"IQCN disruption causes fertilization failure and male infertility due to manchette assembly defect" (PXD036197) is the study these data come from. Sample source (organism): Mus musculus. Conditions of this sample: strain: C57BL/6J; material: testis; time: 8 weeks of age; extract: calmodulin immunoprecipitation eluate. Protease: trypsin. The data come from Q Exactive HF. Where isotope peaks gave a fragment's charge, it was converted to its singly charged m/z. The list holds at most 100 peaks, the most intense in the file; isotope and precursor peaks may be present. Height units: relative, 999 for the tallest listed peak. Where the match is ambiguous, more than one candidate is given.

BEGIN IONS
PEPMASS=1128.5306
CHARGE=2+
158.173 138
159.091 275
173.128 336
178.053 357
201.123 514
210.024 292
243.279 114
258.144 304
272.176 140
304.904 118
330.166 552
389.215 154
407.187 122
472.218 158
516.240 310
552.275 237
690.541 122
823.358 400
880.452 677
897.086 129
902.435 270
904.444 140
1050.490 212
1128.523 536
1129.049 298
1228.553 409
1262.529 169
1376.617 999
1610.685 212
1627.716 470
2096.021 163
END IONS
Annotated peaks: 389.215 is y3 +NQK; 552.275 is y4 +Y; 1228.553 is y11; 1627.716 is y15; 201.123 is b2 +SL; 330.166 is b3 +E; 516.240 is b4 +W; 258.144 is y2-NH3; 1610.685 is y15-NH3; 173.128 is a2; 1128.523 is parent²⁺; 472.218 is int. WIGD; 159.091 is imm. W
Hits:
* SLEWIGDINPYNGGTSYNQK (prob. 0.90)
PTMs: none | Calculated monoisotopic mass: 2255.0495 Da | Error: -1.3 ppm | Explained intensity: 48% | Bond coverage: 7 of 19 | Taxon: Mus musculus | Neutral mass: 2255.047 Da | Residues the ladder does not order: S1-L2, G6-N9, P10-S16, N18-K20